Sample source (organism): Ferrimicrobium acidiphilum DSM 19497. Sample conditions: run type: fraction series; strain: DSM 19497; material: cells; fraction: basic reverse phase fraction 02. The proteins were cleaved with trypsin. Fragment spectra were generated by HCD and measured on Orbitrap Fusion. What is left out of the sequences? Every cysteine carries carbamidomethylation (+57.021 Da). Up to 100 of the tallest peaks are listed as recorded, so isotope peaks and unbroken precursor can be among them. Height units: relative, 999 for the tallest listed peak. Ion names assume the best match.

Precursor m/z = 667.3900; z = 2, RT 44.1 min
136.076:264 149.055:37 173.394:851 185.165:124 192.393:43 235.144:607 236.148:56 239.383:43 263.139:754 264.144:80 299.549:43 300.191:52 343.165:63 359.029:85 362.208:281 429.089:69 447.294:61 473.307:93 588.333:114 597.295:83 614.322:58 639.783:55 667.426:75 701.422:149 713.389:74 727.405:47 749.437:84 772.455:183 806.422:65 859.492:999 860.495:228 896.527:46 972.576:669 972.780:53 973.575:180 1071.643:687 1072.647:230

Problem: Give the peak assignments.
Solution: 859.492 = y8, 263.139 = b2, 1071.643 = y10, 972.576 = y9, 235.144 = a2, 362.208 = b3, 136.076 = imm(Y), 1072.647 = y10 M+1, 860.495 = y8 M+1, 772.455 = y7, 973.575 = y9 M+1, 701.422 = y6, 588.333 = y5, 473.307 = y4, 264.144 = b2 M+1, 343.165 = internal IDN, 236.148 = a2 M+1, 300.191 = internal VIS

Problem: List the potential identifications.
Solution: YVVISAIDNLVK
Assignment confidence: very high, 99%

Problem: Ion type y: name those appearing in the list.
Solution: y4, y5, y6, y7, y8, y9 and y10.

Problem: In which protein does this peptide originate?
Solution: N-acetyl-gamma-glutamyl-phosphate reductase (argC, A0A0D8FPY4), residues 298 to 309.